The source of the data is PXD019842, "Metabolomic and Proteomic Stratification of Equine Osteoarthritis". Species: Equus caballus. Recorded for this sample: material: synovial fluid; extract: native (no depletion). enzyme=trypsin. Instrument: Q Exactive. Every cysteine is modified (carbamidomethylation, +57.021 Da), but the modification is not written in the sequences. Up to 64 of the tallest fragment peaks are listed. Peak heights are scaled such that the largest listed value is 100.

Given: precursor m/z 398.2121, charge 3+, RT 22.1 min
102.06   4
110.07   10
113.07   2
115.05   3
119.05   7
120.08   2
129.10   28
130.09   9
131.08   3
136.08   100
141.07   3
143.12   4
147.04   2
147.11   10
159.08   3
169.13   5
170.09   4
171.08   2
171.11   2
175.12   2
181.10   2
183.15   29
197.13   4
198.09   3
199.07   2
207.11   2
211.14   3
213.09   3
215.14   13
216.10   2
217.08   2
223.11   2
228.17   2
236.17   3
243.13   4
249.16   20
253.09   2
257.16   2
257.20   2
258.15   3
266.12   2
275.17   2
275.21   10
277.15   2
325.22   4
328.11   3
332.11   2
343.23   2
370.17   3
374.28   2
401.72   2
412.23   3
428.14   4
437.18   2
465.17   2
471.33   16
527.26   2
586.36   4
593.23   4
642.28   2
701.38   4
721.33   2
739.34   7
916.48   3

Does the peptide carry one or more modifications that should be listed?
Nope.

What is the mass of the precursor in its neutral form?
1191.614 Da, from (m/z − 1.00728) × 3.

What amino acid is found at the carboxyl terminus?
K = lysine.

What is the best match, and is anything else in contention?
YLGGTDDPVKK - 0.99

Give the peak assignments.
115.05 internal-GG, 129.10 y(1)-H2O, 130.09 y(1)-NH3, 131.08 internal-GT-CO, 136.08 immonium Y, 141.07 internal-GT-H2O, 143.12 internal-LG-CO, 147.11 y(1), 159.08 internal-GT, 169.13 internal-PV-CO, 171.11 internal-LG, 197.13 internal-PV, 198.09 internal-GGT-H2O, 199.07 internal-TD-H2O, 213.09 internal-DP, 216.10 internal-GGT, 217.08 internal-TD, 228.17 internal-VK, 236.17 y(4)++, 249.16 a(2), 257.20 y(2)-H2O, 275.21 y(2), 277.15 b(2), 325.22 internal-PVK, 328.11 internal-DDP, 332.11 internal-TDD, 374.28 y(3), 401.72 y(7)++, 471.33 y(4), 586.36 y(5), 701.38 y(6), 916.48 y(9)

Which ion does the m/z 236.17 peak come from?
It is y(4)++ at m/z 236.17: the last 4 residues (PVKK), charge 2+.

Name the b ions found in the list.
b2.

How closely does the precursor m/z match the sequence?
The m/z should be 398.2118 in theory, so the error is +0.8 ppm.

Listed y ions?
y1, y2, y3, y4, y5, y6, y7 and y9.